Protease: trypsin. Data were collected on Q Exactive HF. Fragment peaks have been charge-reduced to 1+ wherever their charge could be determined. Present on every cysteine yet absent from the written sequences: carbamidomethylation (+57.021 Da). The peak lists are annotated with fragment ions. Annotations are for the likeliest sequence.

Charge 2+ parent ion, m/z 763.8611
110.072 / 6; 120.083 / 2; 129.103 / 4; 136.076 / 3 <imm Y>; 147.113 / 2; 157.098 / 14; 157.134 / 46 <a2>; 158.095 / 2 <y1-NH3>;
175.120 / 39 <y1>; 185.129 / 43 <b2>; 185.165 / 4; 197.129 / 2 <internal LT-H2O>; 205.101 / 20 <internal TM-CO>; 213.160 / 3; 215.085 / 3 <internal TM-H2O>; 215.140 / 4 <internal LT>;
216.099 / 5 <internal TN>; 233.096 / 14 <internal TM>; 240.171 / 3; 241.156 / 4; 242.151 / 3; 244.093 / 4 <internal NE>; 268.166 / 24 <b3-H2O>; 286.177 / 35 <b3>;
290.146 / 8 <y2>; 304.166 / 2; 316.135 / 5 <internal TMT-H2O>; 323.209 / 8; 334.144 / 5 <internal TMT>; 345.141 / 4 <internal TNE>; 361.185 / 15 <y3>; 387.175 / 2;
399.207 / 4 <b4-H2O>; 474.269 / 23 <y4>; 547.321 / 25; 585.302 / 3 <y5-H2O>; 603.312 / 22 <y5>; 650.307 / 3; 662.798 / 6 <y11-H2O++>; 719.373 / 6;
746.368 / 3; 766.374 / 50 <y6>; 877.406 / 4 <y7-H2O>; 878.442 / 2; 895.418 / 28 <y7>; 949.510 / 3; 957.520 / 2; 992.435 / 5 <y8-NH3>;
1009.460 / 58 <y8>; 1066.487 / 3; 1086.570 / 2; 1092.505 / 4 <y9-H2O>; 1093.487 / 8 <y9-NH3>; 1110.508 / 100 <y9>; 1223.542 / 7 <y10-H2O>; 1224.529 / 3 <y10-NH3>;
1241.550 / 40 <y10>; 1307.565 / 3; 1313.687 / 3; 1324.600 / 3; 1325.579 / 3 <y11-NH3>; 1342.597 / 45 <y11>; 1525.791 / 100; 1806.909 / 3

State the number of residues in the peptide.
Residue count: 13.

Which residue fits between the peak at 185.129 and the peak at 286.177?
The gap comes to 101.048. The residue that fits is threonine (T), residue mass 101.048.

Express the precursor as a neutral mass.
Taking the proton mass 1.00728 off the m/z and then multiplying by 2 gives 1525.708 Da.

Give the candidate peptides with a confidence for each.
* ALTMTNEYELADR (confidence 99%)

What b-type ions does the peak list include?
b2 and b3.

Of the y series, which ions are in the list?
y1, y2, y3, y4, y5, y6, y7, y8, y9, y10 and y11.